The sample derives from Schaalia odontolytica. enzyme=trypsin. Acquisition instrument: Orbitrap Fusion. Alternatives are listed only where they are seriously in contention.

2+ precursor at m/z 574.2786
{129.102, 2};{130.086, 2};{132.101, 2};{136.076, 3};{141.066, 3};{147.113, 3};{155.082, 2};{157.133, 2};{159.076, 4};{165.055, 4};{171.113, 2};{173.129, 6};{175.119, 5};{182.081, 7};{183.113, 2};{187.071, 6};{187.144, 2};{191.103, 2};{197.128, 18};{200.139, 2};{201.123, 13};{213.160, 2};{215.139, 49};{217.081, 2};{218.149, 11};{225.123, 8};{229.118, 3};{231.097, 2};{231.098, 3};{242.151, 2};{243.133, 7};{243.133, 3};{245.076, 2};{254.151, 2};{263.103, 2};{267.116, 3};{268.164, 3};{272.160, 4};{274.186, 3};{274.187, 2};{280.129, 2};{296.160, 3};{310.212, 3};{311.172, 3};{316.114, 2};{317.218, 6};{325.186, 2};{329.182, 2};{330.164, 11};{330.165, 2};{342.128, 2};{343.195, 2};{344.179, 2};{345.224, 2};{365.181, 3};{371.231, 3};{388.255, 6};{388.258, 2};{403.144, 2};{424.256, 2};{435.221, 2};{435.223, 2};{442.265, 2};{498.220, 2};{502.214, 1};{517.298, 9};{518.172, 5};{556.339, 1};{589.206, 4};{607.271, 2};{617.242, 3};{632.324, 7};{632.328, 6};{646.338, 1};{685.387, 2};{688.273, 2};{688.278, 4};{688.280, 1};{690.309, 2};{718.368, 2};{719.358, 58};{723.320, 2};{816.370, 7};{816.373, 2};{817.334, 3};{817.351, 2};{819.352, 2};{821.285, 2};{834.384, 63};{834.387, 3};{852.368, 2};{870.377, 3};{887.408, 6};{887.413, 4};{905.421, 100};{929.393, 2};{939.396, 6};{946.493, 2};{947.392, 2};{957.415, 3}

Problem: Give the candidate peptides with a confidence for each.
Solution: ELADSDEAVAK
Certainty: almost certain
Runners-up: none found

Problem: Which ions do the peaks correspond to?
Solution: y9 at 905.421 | y8 at 834.384 | y7 at 719.358 | a2 at 215.139 | y2-NH3 at 201.123 | y2 at 218.149 | y5 at 517.298 | b2-H2O at 225.123 | y6 at 632.324 | AD internal at 187.071 | y3 at 317.218 | y4 at 388.255 | AD-CO internal at 159.076 | y9-H2O at 887.413 | b2 at 243.133 | y1 at 147.113 | b3-H2O at 296.160 | y4-NH3 at 371.231 | SDEA internal at 403.144 | DE-CO internal at 217.081 | y2-H2O at 200.139 | AVA internal at 242.151 | DE internal at 245.076 | y1-H2O at 129.102 | DEA internal at 316.114 | AV internal at 171.113 | b5-H2O at 498.220 | y8-NH3 at 817.351 | y1-NH3 at 130.086 | y8-H2O at 816.373

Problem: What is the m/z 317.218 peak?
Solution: The ion observed at m/z 317.218 is y3. It represents the last 3 residues (VAK), charge 1+.